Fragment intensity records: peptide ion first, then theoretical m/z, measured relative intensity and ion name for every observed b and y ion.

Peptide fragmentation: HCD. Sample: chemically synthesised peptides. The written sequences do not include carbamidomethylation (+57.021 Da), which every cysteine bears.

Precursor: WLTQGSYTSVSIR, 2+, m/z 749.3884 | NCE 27
1198.6062   1.00 (y11)
969.5000   0.93 (y9)
300.1707   0.49 (b2)
1097.5586   0.43 (y10)
662.3832   0.24 (y6)
912.4785   0.24 (y8)
599.8068   0.23 (y11 2+)
825.4465   0.22 (y7)
401.2183   0.21 (b3)
375.2350   0.17 (y3)
561.3355   0.14 (y5)
1311.6903   0.09 (y12)
175.1190   0.07 (y1)
474.3035   0.05 (y4)
529.2769   0.05 (b4)
549.2829   0.05 (y10 2+)
586.2984   0.03 (b5)
656.3488   0.03 (y12 2+)
288.2030   0.02 (y2)
673.3304   0.02 (b6)
485.2536   0.01 (y9 2+)
836.3937   0.01 (b7)

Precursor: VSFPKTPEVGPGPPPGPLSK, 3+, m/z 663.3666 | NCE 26
473.7715   1.00 (y10 2+)
396.7343   0.82 (y8 2+)
792.4614   0.66 (y8)
502.2822   0.48 (y11 2+)
695.4086   0.41 (y7)
1042.5568   0.37 (b10)
827.9618   0.35 (y17 2+)
849.4828   0.28 (y9)
946.5356   0.25 (y10)
886.4669   0.23 (b8)
985.5353   0.22 (b9)
493.2713   0.17 (b9 2+)
598.3559   0.16 (y6)
1003.5571   0.16 (y11)
901.4960   0.14 (y18 2+)
1196.6310   0.11 (b12)
660.3715   0.09 (b6)
945.0120   0.09 (y19 2+)
187.1077   0.08 (b2)
348.2080   0.07 (y7 2+)
234.1448   0.05 (y2)
425.2451   0.05 (y9 2+)
521.7820   0.05 (b10 2+)
551.8164   0.04 (y12 2+)
598.8192   0.04 (b12 2+)
664.8641   0.04 (y14 2+)
1328.7208   0.04 (y14)
147.1128   0.03 (y1)
443.7371   0.03 (b8 2+)
559.3239   0.03 (b5)
444.2816   0.02 (y4)
501.3031   0.02 (y5)
570.3084   0.02 (b11 2+)
715.3879   0.02 (y15 2+)
1102.6255   0.02 (y12)
299.6816   0.01 (y6 2+)
334.1761   0.01 (b3)
616.3377   0.01 (y13 2+)

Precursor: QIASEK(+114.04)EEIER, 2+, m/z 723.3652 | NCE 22
1204.5804   1.00 (y9)
602.7938   0.59 (y9 2+)
1133.5433   0.57 (y8)
567.2753   0.39 (y8 2+)
242.1499   0.38 (b2)
917.4687   0.34 (y6)
675.3308   0.33 (y5)
313.1870   0.21 (b3)
1046.5112   0.18 (y7)
546.2882   0.16 (y4)
304.1616   0.15 (y2)
175.1190   0.14 (y1)
417.2456   0.13 (y3)
659.3359   0.13 (y10 2+)
1271.6113   0.08 (b10)
523.7593   0.06 (y7 2+)
529.2617   0.06 (b5)
1029.4847   0.06 (b8)
900.4421   0.05 (b7)
1142.5688   0.05 (b9)
400.2191   0.04 (b4)
459.2380   0.04 (y6 2+)
771.3995   0.04 (b6)

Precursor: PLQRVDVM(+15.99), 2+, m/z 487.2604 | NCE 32
166.0532   1.00 (y1)
709.3992   0.97 (b6)
763.3767   0.75 (y6)
876.4608   0.60 (y7)
355.2032   0.53 (b6 2+)
808.4676   0.32 (b7)
211.1441   0.21 (b2)
265.1216   0.15 (y2)
495.3038   0.12 (b4)
635.3181   0.12 (y5)
404.7374   0.07 (b7 2+)
594.3722   0.06 (b5)
339.2027   0.04 (b3)
248.1555   0.02 (b4 2+)
380.1486   0.02 (y3)

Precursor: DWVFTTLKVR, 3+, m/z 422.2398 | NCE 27
482.3029   1.00 (y8 2+)
432.7687   0.87 (y7 2+)
717.4617   0.67 (y6)
302.1135   0.42 (b2)
359.2345   0.38 (y6 2+)
616.4141   0.33 (y5)
515.3664   0.18 (y4)
402.2823   0.14 (y3)
864.5302   0.14 (y7)
308.7107   0.10 (y5 2+)
175.1190   0.07 (y1)
274.1874   0.07 (y2)
401.1819   0.02 (b3)
258.1868   0.01 (y4 2+)

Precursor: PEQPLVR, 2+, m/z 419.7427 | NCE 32
484.3242   1.00 (y4)
741.4254   0.63 (y6)
612.3828   0.59 (y5)
227.1026   0.54 (b2)
175.1190   0.28 (y1)
355.1612   0.20 (b3)
274.1874   0.06 (y2)
387.2714   0.05 (y3)
242.6657   0.03 (y4 2+)

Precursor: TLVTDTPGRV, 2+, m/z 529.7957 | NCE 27
215.1390   1.00 (b2)
745.3839   0.68 (y7)
844.4523   0.55 (y8)
529.3093   0.23 (y5)
644.3362   0.23 (y6)
314.2074   0.20 (b3)
428.2616   0.18 (y4)
422.7298   0.11 (y8 2+)
415.2551   0.05 (b4)
373.1956   0.02 (y7 2+)
631.3297   0.01 (b6)

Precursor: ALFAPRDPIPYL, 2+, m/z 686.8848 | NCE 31
981.5516   1.00 (b9)
392.2180   0.54 (y3)
970.5356   0.30 (y8)
295.1652   0.20 (y2)
332.1969   0.10 (b3)
1188.6411   0.10 (y10)
185.1284   0.09 (b2)
771.4148   0.09 (b7)
1041.5728   0.09 (y9)
868.4676   0.07 (b8)
656.3879   0.02 (b6)
403.2340   0.01 (b4)
434.7374   0.01 (b8 2+)
491.2794   0.01 (b9 2+)
539.8058   0.01 (b10 2+)
1241.6677   0.01 (b11)

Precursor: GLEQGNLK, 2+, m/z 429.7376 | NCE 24
688.3624   1.00 (y6)
171.1128   0.46 (b2)
559.3198   0.38 (y5)
431.2613   0.32 (y4)
147.1128   0.09 (y1)
260.1969   0.08 (y2)
300.1554   0.07 (b3)
344.6848   0.07 (y6 2+)
401.2269   0.05 (y7 2+)
374.2398   0.03 (y3)

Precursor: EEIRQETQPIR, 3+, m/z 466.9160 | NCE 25
385.2558   1.00 (y3)
570.8278   0.25 (y9 2+)
513.3143   0.21 (y4)
514.2858   0.16 (y8 2+)
614.3621   0.14 (y5)
193.1315   0.12 (y3 2+)
175.1190   0.07 (y1)
259.0925   0.04 (b2)
635.3491   0.04 (y10 2+)
288.2030   0.02 (y2)
307.6847   0.02 (y5 2+)
743.4046   0.02 (y6)
785.3788   0.02 (b6)
886.4265   0.02 (b7)

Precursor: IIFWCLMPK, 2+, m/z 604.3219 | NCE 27
981.4685   1.00 (y7)
227.1754   0.36 (b2)
834.4001   0.27 (y6)
648.3207   0.20 (y5)
244.1656   0.19 (y2)
491.2379   0.16 (y7 2+)
1094.5526   0.09 (y8)
375.2061   0.07 (y3)
374.2438   0.05 (b3)
488.2901   0.04 (y4)
147.1128   0.02 (y1)
417.7037   0.02 (y6 2+)
547.7799   0.02 (y8 2+)
720.3538   0.02 (b5)
964.4783   0.02 (b7)
833.4379   0.01 (b6)